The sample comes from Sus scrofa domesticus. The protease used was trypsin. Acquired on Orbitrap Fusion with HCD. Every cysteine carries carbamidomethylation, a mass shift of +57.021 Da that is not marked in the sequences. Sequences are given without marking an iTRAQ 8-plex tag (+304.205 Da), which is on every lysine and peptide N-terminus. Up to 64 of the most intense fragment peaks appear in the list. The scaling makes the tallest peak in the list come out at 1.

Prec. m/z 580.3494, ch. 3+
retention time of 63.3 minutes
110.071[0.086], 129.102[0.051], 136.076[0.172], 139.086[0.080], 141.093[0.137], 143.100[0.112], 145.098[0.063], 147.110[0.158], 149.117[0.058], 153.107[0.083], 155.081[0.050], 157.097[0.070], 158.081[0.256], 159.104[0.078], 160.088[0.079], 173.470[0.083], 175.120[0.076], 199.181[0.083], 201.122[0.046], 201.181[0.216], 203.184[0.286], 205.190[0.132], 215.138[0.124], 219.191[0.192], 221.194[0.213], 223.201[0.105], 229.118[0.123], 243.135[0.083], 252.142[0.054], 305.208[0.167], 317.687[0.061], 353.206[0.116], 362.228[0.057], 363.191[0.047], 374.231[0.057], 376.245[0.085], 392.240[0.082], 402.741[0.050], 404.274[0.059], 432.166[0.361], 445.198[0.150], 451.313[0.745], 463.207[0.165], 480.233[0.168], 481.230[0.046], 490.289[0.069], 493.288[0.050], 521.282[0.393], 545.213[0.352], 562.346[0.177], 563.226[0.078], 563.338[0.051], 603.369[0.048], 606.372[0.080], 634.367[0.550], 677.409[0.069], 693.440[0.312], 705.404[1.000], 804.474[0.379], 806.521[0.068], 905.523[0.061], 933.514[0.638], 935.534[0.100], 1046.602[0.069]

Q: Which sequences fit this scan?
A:
  SELAVEILEK, 99%

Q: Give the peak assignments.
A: {"705.404": "b4+", "451.313": "y1+", "933.514": "b6+", "634.367": "b3+", "521.282": "b2+", "804.474": "b5+", "693.440": "y3+", "562.346": "y2-H2O+", "229.118": "int. VE", "392.240": "b1+", "606.372": "a3+", "1046.602": "b7+", "677.409": "a4+", "806.521": "y4+", "905.523": "a6+", "563.338": "y2-NH3+", "493.288": "a2+", "201.122": "int. VE-CO"}

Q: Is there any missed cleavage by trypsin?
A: No missed cleavages.

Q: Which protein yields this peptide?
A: Myomesin-1 (MYOM1, A0A480KXA1), residues 1216 to 1225; it is shared, with other genes numbering 4.

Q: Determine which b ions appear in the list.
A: b1, b2, b3, b4, b5, b6 and b7.